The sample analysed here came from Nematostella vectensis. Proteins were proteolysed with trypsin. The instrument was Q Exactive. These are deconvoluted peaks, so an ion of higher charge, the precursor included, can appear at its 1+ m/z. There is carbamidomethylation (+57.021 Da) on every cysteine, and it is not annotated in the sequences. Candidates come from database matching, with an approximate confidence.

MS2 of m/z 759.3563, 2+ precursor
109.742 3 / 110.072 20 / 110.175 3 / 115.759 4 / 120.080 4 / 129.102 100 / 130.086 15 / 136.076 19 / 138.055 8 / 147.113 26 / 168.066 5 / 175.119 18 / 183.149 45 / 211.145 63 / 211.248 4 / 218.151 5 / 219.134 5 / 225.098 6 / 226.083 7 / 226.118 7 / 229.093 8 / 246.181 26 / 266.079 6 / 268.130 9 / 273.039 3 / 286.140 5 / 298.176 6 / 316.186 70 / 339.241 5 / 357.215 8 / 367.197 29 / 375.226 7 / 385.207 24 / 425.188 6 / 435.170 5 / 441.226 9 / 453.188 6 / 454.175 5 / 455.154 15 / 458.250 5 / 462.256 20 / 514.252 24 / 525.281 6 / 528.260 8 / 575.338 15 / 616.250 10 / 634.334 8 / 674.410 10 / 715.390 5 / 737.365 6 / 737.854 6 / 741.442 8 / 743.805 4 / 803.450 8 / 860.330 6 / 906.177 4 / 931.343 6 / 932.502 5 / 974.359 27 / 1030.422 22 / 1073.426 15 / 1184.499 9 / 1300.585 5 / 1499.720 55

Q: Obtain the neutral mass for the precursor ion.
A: Multiplying (m/z − 1.00728) by 2 gives a neutral mass of 1516.698 Da.

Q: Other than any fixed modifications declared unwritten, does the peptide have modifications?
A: No reportable modification.

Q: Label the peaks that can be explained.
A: 129.10 y1-H2O, 130.09 y1-NH3, 147.11 y1, 225.10 b2-H2O, 226.08 b2-NH3, 246.18 y2, 357.22 y3-H2O, 375.23 y3, 455.15 b4-NH3, 462.26 y4, 575.34 y5, 674.41 y6, 803.45 y7, 932.50 y8

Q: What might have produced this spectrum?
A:
- QNNDNEEVISEVK [high, 99%]